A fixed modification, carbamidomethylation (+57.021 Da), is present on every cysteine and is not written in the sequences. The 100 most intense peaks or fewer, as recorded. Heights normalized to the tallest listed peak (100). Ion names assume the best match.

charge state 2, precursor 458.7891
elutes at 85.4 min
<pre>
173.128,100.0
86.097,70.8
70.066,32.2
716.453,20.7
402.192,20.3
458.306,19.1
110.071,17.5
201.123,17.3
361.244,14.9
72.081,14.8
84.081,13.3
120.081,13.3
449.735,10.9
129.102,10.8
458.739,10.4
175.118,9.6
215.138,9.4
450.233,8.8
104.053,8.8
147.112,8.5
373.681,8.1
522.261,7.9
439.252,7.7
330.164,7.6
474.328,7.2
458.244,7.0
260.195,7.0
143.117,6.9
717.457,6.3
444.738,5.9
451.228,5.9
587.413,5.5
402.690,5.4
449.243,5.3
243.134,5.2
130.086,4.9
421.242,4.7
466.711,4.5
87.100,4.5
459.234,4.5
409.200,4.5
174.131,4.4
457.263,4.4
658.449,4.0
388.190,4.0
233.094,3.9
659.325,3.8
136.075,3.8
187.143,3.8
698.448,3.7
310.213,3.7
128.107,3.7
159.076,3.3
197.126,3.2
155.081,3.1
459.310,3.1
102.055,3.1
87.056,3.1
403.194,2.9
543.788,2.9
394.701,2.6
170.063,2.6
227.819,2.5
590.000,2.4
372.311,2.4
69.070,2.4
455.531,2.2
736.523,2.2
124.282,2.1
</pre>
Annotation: 84.081 (Imm-K-NH3), 86.097 (Imm-L/I), 87.100 (Imm-L/I iso1), 102.055 (Imm-E), 129.102 (y(1)-H2O), 130.086 (y(1)-NH3), 147.112 (y(1)), 173.128 (a(2)), 174.131 (a(2) iso1), 187.143 (int(IT-CO)), 197.126 (int(IT-H2O)), 201.123 (b(2)), 215.138 (int(IT)), 243.134 (int(IE)), 260.195 (y(2)), 330.164 (b(3)), 361.244 (y(3)), 457.263 (int(EIIT)), 474.328 (y(4)), 587.413 (y(5)), 698.448 (y(6)-H2O), 716.453 (y(6)), 717.457 (y(6) iso1)
Matches:
1) SIEIITLK (99%)
Chemical formula: C42H77N9O13
Monoisotopic mass: 915.5641 Da
Precursor mass error: -0.5 ppm
Matched intensity: 52%
Source protein: Cell wall endopeptidase (BATR1942_04180, A0ABN3Z7I6)
Location: 272-279
Organism: Bacillus atrophaeus
Order not shown by the fragments: S1-I2

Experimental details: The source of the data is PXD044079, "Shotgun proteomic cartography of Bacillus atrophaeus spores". The biological material was derived from Bacillus atrophaeus ATCC 9372. Recorded for this sample: strain: ATCC 9372; material: spores; extract: SDS-PAGE single band, trypsin digest. Digested with trypsin. Instrument | Q Exactive HF.